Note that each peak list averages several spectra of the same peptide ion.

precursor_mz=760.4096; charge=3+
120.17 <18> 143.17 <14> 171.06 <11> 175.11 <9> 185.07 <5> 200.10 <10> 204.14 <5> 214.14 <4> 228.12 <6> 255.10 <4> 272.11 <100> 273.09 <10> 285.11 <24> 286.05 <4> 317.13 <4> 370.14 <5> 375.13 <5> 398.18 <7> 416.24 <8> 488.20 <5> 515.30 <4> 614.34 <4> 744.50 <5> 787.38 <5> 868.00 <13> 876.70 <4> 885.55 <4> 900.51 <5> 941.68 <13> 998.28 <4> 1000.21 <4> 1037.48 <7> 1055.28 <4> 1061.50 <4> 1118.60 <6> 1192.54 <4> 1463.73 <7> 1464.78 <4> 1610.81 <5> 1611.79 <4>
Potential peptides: {"AVNLFTAVNQALHIALDTDPR": 0.99}
Modifications: none
Molecular formula: C101H163N29O31
Calculated mass: 2278.2070 Da
Matched intensity: 72%
Residues the ladder does not order: A1-V2, T6-V8, N9-L12, A15-D17, T18-D19
Assigned peaks:
- y1, 175.11
- y2, 272.11
- y4, 488.20
- y7, 787.38
- y8, 900.51
- y9, 1037.48
- y13, 1463.73
- y16²⁺, 868.00
- y17²⁺, 941.68
- y18²⁺, 998.28
- y19²⁺, 1055.28
- b2, 171.06
- b3, 285.11
- b4, 398.18
- b4²⁺, 200.10
- y2-NH3, 255.10
- a2 or b3²⁺, 143.17
- immonium F, 120.17
- y13 isotope, 1464.78

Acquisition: Organism: Zea mays. Fragmented using HCD. Low-resolution MS/MS; allow 0.5 m/z on fragment masses.